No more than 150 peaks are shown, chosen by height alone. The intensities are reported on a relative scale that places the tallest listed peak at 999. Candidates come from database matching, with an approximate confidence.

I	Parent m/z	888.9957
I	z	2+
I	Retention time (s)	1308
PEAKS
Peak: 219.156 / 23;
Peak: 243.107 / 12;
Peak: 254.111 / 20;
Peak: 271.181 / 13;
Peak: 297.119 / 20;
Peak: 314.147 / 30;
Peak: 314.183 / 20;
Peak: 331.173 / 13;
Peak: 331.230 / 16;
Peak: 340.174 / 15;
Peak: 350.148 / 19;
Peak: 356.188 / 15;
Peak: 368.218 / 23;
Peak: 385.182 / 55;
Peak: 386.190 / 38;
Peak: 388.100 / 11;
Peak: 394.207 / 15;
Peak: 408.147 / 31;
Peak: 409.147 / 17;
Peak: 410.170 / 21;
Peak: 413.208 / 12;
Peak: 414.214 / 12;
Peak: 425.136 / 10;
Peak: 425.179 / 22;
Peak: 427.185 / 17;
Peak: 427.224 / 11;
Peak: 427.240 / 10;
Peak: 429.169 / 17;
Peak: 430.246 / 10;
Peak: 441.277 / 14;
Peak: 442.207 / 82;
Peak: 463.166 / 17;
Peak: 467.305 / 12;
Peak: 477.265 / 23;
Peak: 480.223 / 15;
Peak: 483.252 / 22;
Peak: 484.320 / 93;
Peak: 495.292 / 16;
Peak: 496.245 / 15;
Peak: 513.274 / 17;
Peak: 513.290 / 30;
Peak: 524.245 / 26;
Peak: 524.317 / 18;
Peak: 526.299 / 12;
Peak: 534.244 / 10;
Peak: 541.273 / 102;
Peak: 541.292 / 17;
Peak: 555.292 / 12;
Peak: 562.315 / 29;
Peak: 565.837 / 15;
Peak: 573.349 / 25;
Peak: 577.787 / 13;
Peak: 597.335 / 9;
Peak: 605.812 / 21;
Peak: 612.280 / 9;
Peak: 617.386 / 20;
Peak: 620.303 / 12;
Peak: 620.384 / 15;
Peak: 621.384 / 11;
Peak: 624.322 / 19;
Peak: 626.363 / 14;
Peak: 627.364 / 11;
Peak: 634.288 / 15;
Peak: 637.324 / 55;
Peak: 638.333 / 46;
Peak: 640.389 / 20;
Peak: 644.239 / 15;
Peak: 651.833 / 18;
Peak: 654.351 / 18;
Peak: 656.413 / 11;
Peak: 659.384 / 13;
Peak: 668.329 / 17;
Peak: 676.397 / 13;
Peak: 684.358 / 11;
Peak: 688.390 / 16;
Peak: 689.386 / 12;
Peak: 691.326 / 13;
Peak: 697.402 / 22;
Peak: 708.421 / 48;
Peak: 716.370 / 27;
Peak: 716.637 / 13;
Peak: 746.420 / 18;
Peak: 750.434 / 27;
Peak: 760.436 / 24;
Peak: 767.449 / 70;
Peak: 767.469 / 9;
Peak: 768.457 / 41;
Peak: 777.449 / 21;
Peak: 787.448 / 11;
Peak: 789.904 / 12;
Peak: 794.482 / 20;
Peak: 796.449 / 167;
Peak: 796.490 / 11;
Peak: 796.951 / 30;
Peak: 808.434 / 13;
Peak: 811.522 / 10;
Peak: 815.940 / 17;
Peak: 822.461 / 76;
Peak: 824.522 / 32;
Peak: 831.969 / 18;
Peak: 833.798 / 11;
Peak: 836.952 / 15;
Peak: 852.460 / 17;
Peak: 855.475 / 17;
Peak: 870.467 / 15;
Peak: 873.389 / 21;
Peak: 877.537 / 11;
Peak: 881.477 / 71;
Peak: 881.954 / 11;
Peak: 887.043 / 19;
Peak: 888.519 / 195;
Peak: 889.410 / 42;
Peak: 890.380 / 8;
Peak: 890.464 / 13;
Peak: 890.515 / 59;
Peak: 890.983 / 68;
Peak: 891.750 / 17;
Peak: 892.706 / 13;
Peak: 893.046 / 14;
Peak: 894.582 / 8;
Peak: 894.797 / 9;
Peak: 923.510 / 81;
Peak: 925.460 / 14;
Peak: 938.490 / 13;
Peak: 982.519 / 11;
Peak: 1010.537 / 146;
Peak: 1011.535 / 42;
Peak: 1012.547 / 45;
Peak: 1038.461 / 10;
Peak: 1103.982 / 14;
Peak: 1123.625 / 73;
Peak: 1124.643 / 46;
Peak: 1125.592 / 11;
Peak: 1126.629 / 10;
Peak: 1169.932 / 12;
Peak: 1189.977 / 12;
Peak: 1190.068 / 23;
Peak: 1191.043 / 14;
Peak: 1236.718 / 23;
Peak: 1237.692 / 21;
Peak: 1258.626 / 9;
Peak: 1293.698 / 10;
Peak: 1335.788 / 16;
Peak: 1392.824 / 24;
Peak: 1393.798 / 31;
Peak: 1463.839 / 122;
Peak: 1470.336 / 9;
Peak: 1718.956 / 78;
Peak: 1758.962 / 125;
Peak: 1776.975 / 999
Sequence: NAQAGVLISTNSHPVLR
Reliability: secure, 99%
Elemental formula: C76H129N25O24
Error: +7.1 ppm
Share of listed intensity explained: 54%
Cleavages seen: 12 of 16
From protein: F-box only protein 11 (Fbxo11, Q7TPD1)
Location: 756-772
Protein's organism: Mus musculus
Measured neutral mass: 1775.977 Da
Peak assignments: {"271.181": "y2-NH3", "297.119": "b3-NH3", "314.147": "b3", "385.182": "b4", "425.179": "b5-NH3", "442.207": "b5", "467.305": "y4-NH3", "484.320": "y4", "524.245": "b6-NH3", "541.273": "b6", "562.315": "y10++", "626.363": "a7", "627.364": "a7 M+1", "637.324": "b7-NH3", "638.333": "b7-NH3 M+1", "654.351": "b7", "659.384": "y12-H2O++", "688.390": "y13-NH3++", "708.421": "y6", "767.449": "b8", "768.457": "b8 M+1", "787.448": "y15-H2O++", "796.449": "y15++", "796.951": "y15++ M+1", "822.461": "y7", "831.969": "y16++", "923.510": "y8", "938.490": "b10-NH3", "1010.537": "y9", "1011.535": "y9 M+1", "1012.547": "y9 M+2", "1123.625": "y10", "1236.718": "y11", "1335.788": "y12", "1392.824": "y13", "1463.839": "y14", "1776.975": "prec"}

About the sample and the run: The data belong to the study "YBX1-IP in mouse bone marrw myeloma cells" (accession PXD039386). Sample from Mus musculus. The sample: material: bone marrow myeloma cells; treatment: immunoprecipitation with anti-YBX1 antibody; extract: YBX1 immunoprecipitate, in-gel trypsin digest. The digestion used trypsin. The spectra come from Q Exactive HF, and fragmentation was by CID.